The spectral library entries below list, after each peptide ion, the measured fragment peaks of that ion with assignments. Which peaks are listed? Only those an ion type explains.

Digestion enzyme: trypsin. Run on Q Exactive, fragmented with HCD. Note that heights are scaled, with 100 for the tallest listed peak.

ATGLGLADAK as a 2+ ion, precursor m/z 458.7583
(574.318 100%) y6,
(744.423 83%) y8,
(145.097 82%) a2,
(173.092 64%) b2,
(212.103 49%) b3-18,
(86.097 44%) imm L/I,
(218.150 32%) y2,
(404.212 31%) y4,
(143.118 20%) int. GL-28,
(155.081 20%) b2-18,
(74.061 18%) imm T,
(687.403 17%) y7,
(230.113 15%) b3,
(517.297 15%) y5,
(129.102 12%) y1-18,
(171.113 12%) int. GL,
(159.076 11%) int. TG,
(147.113 8%) y1,
(449.752 8%) p-18(2+),
(344.204 4%) y7(2+),
(329.182 4%) int. TGLG,
(200.139 4%) y2-18,
(228.134 4%) int. GLG,
(423.236 3%) y9(2+)
How sure: secure